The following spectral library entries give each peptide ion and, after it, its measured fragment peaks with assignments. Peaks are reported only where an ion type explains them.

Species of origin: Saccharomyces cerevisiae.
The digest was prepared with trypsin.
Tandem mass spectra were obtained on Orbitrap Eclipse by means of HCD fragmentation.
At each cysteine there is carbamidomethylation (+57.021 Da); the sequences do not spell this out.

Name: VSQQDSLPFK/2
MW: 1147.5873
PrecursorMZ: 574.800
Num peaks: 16
159.112 24 a2
173.128 38 SL-CO internal
187.107 16 b2
201.122 16 SL internal
216.097 15 SQ internal
294.181 21 y2
391.233 100 y3
472.744 37 y8-H2O 2+
591.349 23 y5
706.378 40 y6
817.408 28 y7-NH3
834.433 53 y7
945.466 23 y8-NH3
962.486 25 y8
1031.523 11 y9-H2O
1049.525 48 y9
Confidence in the match: firm